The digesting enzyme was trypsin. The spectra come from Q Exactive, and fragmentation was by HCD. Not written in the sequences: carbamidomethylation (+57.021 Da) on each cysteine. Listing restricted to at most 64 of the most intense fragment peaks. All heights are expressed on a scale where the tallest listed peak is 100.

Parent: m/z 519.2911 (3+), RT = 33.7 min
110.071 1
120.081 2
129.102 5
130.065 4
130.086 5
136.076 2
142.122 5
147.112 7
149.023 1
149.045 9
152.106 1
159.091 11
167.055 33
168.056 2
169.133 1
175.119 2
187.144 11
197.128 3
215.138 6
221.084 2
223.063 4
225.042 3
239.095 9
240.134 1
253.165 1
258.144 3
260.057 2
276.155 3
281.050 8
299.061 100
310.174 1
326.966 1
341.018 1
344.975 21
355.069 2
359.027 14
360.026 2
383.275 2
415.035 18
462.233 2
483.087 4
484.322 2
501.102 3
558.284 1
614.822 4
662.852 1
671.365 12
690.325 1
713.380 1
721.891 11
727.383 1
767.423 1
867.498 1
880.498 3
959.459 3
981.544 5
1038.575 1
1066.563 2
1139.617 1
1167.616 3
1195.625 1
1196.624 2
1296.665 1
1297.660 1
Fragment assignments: {"y12^2": 671.365, "imm. W": 159.091, "y13^2": 721.891, "a2": 187.144, "y1": 147.112, "b2": 215.138, "y1-H2O": 129.102, "y1-NH3": 130.086, "y11^2": 614.822, "y2-H2O": 258.144, "y2": 276.155, "y9": 959.459, "b2-H2O": 197.128, "internal TLLR": 484.322, "y3": 462.233, "internal LLR": 383.275, "y10^2": 558.284, "y6": 690.325, "y13-NH3^2": 713.380, "y12-NH3^2": 662.852}
Candidate peptides:
  ITLLRPTAGGNWEK | 0.99
Mass error: -0.2 ppm
Matched intensity: 25%
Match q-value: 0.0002
Observed mass: 1554.851 Da
Stretches of unproven order: P6-A8, G9-N11